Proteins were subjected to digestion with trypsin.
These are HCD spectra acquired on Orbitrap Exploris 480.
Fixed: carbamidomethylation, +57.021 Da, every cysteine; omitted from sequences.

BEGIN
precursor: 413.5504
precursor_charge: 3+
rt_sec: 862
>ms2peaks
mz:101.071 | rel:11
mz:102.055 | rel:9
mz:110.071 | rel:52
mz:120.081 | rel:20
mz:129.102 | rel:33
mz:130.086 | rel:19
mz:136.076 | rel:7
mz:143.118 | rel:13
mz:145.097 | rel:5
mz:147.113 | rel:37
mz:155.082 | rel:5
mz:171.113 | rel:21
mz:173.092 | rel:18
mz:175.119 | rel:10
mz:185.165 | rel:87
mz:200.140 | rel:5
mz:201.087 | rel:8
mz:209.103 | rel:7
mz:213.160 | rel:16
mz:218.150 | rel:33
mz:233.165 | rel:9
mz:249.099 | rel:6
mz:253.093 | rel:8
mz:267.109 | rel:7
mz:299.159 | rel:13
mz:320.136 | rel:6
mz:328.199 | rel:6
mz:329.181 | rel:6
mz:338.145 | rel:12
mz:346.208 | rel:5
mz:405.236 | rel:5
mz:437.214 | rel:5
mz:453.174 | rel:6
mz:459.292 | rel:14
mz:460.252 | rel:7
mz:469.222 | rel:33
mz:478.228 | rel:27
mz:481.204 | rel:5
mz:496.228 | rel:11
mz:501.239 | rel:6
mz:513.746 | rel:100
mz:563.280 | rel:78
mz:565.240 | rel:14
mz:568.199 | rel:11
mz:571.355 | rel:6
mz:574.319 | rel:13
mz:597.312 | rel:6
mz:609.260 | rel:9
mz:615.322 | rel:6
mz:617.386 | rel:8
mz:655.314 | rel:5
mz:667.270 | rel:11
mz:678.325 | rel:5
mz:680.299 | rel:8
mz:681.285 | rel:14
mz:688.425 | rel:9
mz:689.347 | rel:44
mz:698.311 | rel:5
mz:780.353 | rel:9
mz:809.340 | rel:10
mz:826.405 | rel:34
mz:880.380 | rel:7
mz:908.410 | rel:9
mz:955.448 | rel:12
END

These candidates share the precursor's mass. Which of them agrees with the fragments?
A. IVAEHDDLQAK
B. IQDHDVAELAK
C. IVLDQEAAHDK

A

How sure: firm
Peak annotations: 147.113 = y1, 218.150 = y2, 346.208 = y3, 459.292 = y4, 574.319 = y5, 689.347 = y6, 826.405 = y7, 955.448 = y8, 478.228 = y8++, 513.746 = y9++, 563.280 = y10++, 213.160 = b2, 780.353 = b7, 129.102 = y1-H2O, 130.086 = y1-NH3, 200.140 = y2-H2O, 328.199 = y3-H2O, 329.181 = y3-NH3, 469.222 = y8-H2O++, 185.165 = a2, 143.118 = int(VA-CO), 171.113 = int(VA), 173.092 = int(AE-CO), 201.087 = int(AE), 249.099 = int(EH-H2O), 253.093 = int(HD), 267.109 = int(EH), 320.136 = int(AEH-H2O), 338.145 = int(AEH), 437.214 = int(VAEH), 453.174 = int(AEHD), 481.204 = int(HDDL), 101.071 = imm Q, 102.055 = imm E, 110.071 = imm H